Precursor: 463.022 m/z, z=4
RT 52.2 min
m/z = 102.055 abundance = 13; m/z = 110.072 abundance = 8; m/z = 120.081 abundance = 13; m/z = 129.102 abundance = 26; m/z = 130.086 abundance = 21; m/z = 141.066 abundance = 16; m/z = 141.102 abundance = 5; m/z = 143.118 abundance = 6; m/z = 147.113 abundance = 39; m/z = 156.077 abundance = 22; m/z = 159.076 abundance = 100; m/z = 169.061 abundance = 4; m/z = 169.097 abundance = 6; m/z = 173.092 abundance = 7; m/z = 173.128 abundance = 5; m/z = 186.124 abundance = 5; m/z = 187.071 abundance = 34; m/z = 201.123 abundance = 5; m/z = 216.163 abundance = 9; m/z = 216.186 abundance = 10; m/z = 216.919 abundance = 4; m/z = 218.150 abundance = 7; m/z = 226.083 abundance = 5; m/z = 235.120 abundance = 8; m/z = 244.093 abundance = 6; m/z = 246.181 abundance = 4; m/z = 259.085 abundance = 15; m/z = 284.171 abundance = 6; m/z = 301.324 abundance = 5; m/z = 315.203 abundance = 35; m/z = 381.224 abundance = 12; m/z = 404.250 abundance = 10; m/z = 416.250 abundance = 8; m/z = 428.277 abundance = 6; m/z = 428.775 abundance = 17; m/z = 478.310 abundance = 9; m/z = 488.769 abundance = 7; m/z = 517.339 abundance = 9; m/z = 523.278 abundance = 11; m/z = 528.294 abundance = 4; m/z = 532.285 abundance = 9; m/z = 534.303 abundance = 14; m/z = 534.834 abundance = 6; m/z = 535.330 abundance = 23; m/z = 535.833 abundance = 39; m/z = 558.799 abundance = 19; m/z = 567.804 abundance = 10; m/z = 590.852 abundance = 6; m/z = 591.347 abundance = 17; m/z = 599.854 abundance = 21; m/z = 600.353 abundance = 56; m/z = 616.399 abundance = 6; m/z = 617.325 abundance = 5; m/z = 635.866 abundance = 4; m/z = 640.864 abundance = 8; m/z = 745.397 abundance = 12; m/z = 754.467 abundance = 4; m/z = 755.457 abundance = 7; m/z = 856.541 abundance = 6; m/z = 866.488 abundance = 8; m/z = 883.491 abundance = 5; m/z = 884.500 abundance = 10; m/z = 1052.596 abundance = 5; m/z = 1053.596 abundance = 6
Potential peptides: {"VTPRLSHANSAVVLSAVK": "99%"}
Matched intensity: 22%
Bonds covered: 9 of 17
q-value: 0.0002
Residues the ladder does not order: V1-T2, P3-N9, S15-A16
Assignments: {"147.113": "y1", "246.181": "y2", "404.250": "y4", "517.339": "y5", "616.399": "y6", "201.123": "b2", "488.769": "b9(2+)", "532.285": "b10(2+)", "567.804": "b11(2+)", "129.102": "y1-18", "130.086": "y1-17", "523.278": "b10-18(2+)", "558.799": "b11-18(2+)", "173.128": "a2", "110.072": "imm H"}

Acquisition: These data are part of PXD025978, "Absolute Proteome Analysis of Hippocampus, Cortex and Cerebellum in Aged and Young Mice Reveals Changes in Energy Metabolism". Organism of origin: Mus musculus. Sample details: strain: C57BL/10J; extract: SDS lysate, MED FASP LysC and trypsin digest. Protease: trypsin. Acquisition: HCD on Q Exactive HF.